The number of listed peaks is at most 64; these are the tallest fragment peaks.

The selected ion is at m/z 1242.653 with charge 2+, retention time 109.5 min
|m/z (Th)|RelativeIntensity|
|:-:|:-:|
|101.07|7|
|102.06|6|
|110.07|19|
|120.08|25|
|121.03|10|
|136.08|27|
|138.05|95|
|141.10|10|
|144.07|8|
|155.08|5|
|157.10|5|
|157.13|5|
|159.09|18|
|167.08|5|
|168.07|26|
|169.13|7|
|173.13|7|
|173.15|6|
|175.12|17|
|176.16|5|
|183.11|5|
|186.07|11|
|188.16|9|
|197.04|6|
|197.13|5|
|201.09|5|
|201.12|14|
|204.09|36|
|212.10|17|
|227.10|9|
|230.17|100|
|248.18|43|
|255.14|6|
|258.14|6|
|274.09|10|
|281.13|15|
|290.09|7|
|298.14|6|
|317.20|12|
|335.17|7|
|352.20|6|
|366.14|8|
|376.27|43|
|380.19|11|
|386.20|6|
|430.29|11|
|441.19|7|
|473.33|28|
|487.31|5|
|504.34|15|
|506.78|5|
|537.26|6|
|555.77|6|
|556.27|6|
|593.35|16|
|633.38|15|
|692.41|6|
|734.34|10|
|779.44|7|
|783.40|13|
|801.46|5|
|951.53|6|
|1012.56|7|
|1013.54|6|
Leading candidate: [+229.1629]-SIYVSATVILQSGSDMVEAER [90%]
PTMs: a TMT 6/10/11-plex tag on the N-terminus
Chemical formula: C104[13C]4H179N26[15N]O37S
Calculated monoisotopic mass: 2483.2780 Da
Backbone bonds with an ion: 8 of 20
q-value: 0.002
Source protein: Complement C3 (C3, Q2UVX4)
Position in protein: 322-342
Protein's organism: Bos taurus
Observed mass: 2483.291 Da
Residues the ladder does not order: A6-T7, V8-D15, M16-E20
Peak assignments: 101.07 -> imm(Q); 102.06 -> imm(E); 136.08 -> imm(Y); 175.12 -> y1; 230.17 -> tag ion; 317.20 -> b1; 430.29 -> b2; 593.35 -> b3; 692.41 -> b4; 734.34 -> y6; 779.44 -> b5; 951.53 -> b7

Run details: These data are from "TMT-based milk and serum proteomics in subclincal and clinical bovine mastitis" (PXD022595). Taxonomy: Bos taurus. Sample conditions: material: serum. Proteins were proteolysed with trypsin. Instrument = Q Exactive.